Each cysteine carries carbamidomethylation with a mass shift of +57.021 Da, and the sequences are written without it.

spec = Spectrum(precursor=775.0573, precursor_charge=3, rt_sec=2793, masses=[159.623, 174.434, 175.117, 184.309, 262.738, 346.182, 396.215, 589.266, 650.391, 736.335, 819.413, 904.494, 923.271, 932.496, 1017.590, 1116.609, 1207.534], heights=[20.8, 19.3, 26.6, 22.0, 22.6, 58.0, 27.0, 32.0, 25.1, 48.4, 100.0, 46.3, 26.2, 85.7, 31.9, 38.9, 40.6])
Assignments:
- 175.12: y1
- 346.18: y3
- 589.27: y5
- 736.34: y6
- 819.41: b7
- 904.49: a8
- 932.50: b8
- 1116.61: b10
- 1207.53: y10
Match: NRTNYLGLLATNQQFQDNGR
How sure: 90%
Source protein: Eosinophil peroxidase (Epx, D3ZSY4)
Position in protein: 328-347
Precursor neutral mass: 2322.150 Da

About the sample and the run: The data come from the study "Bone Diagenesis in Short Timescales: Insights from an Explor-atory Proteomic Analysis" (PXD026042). The sample under study is from Rattus rattus. The sample: material: limb bone; extract: acid-insoluble guanidine hydrochloride extract. Protease: trypsin. MS instrument: Q Exactive HF.